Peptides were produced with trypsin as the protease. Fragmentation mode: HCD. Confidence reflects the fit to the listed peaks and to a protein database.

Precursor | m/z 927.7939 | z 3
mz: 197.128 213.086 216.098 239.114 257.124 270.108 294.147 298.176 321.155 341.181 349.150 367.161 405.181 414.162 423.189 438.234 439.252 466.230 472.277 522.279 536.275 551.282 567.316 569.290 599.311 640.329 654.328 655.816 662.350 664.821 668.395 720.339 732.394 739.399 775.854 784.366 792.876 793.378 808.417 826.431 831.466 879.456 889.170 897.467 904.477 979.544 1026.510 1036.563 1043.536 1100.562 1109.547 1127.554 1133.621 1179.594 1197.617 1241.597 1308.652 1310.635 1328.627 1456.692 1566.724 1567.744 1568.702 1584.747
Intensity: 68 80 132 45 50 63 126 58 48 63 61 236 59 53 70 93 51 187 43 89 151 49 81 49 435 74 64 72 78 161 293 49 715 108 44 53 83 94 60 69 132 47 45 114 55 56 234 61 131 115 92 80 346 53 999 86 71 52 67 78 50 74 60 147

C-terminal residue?
Lysine, K.

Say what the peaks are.
197.13 -> b2, 213.09 -> int. PD, 216.10 -> int. TN, 257.12 -> int. QQ, 270.11 -> int. GPD, 294.15 -> y2, 298.18 -> b3, 367.16 -> int. PGPD, 405.18 -> y3-H2O, 423.19 -> y3, 439.25 -> int. PVLE, 466.23 -> int. PGPDV, 472.28 -> y4-CH4SO, 522.28 -> y9^2+, 536.28 -> y4, 551.28 -> b6-H2O, 567.32 -> y11-CH4SO^2+, 569.29 -> b6, 599.31 -> y11^2+, 654.33 -> y12-H2O^2+, 668.40 -> y6-CH4SO, 732.39 -> y6, 739.40 -> b8, 808.42 -> b9-H2O, 826.43 -> b9, 831.47 -> y7, 879.46 -> b10-H2O, 897.47 -> b10, 979.54 -> y9-CH4SO, 1026.51 -> b11, 1036.56 -> y10-CH4SO, 1043.54 -> y9, 1100.56 -> y10, 1109.55 -> b12-H2O, 1127.55 -> b12, 1133.62 -> y11-CH4SO, 1179.59 -> y11-H2O, 1197.62 -> y11, 1241.60 -> b13, 1308.65 -> y12-NH3, 1328.63 -> b14, 1456.69 -> b15, 1566.72 -> b16-H2O, 1584.75 -> b16

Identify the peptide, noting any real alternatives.
VPTPSSVASAETNSQQPGPDVPVLEM(ox)K
Certainty: 95%

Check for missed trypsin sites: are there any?
Missed sites: 0.

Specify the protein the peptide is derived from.
CREB-binding protein (CREBBP, Q92793), residues 972 to 998.